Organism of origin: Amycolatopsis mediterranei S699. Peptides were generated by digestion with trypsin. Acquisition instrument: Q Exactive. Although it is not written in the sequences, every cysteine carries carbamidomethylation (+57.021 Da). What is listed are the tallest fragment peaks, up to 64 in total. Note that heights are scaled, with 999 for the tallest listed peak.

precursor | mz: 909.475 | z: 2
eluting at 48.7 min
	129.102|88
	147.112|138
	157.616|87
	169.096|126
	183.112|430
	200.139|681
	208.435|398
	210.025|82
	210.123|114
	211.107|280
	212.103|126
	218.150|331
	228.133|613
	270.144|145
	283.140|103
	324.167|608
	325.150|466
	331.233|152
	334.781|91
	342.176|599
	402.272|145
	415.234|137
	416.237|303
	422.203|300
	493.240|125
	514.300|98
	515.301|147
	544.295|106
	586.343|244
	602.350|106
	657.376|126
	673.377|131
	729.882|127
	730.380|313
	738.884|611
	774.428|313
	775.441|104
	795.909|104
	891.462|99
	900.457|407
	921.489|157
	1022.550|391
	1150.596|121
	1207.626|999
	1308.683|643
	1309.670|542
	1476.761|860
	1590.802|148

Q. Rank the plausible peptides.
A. QVNPATGQTFTAAEALAK
P(correct): 0.99

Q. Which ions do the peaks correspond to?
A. y12 1207.63; y15 1476.76; a2 200.14; y13 1308.68; b2 228.13; y15 2+ 738.88; b3-H2O 324.17; b3 342.18; b3-NH3 325.15; parent-H2O 2+ 900.46; y10 1022.55; y2 218.15; y8 774.43; y15-NH3 2+ 730.38; b4-NH3 422.20; b2-NH3 211.11; y9 921.49; y3 331.23; y16 1590.80; y4 402.27; internal-PAT 270.14; y1 147.11; y7 673.38; y15-H2O 2+ 729.88; internal-NP 212.10; internal-PA 169.10; b5-NH3 493.24; y11 1150.60; b2-H2O 210.12; y6 602.35; y16 2+ 795.91; internal-NPA 283.14; y1-H2O 129.10

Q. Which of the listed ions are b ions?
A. b2 and b3.

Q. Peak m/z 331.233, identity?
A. Peak m/z 331.233 -> y3: the last 3 residues (LAK), charge 1+.

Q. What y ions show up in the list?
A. y1, y2, y3, y4, y6, y7, y8, y9, y10, y11, y12, y13, y15 and y16.

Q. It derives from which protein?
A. cytochrome-c oxidase (RAM_11170, A0A9R0U7J3), residues 269 to 286.